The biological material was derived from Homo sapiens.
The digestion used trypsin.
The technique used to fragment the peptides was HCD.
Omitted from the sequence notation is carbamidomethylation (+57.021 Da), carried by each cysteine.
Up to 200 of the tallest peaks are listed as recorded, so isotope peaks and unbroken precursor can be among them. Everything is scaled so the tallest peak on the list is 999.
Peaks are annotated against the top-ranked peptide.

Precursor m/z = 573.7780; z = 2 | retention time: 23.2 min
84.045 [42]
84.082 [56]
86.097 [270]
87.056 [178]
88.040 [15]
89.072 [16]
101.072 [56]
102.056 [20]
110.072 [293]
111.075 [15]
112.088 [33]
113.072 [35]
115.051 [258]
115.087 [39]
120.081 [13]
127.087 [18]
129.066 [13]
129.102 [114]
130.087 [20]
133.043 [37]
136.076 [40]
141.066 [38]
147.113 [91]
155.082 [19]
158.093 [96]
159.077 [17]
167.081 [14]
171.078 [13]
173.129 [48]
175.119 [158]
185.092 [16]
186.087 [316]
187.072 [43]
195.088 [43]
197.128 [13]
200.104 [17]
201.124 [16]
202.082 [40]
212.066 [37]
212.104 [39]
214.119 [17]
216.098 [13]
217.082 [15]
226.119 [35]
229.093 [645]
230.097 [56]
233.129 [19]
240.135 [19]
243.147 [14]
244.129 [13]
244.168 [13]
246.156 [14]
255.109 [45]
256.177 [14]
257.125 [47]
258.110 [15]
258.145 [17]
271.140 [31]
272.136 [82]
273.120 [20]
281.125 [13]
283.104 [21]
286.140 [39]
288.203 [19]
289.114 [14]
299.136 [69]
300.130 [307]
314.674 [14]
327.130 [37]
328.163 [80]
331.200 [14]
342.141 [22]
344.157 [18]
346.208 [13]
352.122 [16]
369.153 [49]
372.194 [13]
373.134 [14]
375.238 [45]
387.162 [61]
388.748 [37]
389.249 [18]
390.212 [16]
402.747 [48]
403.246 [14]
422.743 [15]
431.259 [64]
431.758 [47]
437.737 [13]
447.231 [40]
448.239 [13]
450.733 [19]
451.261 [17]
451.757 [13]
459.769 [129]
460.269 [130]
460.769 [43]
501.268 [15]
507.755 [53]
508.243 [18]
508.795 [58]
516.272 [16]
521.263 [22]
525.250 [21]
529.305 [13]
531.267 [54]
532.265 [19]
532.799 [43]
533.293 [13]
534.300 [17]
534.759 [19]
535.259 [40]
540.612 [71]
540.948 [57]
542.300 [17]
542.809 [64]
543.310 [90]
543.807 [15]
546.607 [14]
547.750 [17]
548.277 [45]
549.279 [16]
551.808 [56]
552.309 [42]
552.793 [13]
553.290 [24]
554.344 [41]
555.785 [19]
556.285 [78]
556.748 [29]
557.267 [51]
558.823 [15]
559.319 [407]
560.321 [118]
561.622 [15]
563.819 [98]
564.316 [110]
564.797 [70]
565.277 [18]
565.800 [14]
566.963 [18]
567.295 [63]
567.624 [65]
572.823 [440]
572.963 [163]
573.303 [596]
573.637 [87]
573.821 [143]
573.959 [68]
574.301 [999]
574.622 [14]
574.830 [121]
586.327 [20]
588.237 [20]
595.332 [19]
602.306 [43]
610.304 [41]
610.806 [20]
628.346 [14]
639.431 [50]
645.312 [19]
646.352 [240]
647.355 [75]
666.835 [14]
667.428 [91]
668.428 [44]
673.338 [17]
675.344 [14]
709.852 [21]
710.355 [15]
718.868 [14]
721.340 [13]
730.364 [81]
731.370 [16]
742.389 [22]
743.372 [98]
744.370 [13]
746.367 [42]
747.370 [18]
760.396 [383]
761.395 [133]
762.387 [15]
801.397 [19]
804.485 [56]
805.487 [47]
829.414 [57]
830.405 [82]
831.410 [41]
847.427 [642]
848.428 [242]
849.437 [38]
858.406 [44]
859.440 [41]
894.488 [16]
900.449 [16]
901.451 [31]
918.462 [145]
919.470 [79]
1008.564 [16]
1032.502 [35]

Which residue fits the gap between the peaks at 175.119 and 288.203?
For a gap of 113.084, the match is leucine or isoleucine (L/I), with residue mass 113.084.

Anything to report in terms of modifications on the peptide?
Yes. Modification list: carbamylation on the N-terminus.

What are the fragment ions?
imm. L/I	86.097
a(1)	87.056
imm. R-NH3	112.088
b(1)	115.051
internal AS-H2O	141.066
y(1)-NH3	158.093
internal AS	159.077
internal SP-H2O	167.081
internal SL-CO	173.129
y(1)	175.119
internal SP	185.092
internal NA	186.087
internal SL	201.124
internal SN	202.082
b(2)-NH3	212.066
b(2)	229.093
b(2) M+1	230.097
internal NAS-H2O	255.109
a(3)	272.136
internal NAS	273.120
internal NSP-H2O	281.125
b(3)-NH3	283.104
y(2)	288.203
internal SNS	289.114
internal NSP	299.136
b(3)	300.130
y(6)-H2O++	314.674
b(4)-H2O	369.153
y(3)	375.238
b(4)	387.162
y(9)-H2O++	450.733
y(10)-H2O++	507.755
y(10)-NH3++	508.243
y(5)	559.319
y(5) M+1	560.321
b(6)	588.237
y(6)-H2O	628.346
y(6)	646.352
y(6) M+1	647.355
y(7)-H2O	742.389
y(7)-NH3	743.372
y(7)-NH3 M+1	744.370
y(7)	760.396
y(7) M+1	761.395
y(8)-H2O	829.414
y(8)-NH3	830.405
y(8)-NH3 M+1	831.410
y(8)	847.427
y(8) M+1	848.428
y(8) M+2	849.437
y(9)-H2O	900.449
y(9)	918.462
y(9) M+1	919.470
y(10)	1032.502

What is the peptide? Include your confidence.
[+43.0058]-ANASNSPSSLR
Chance of being right: 99%

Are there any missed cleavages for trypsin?
No site was missed.

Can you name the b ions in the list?
b1, b2, b3, b4 and b6.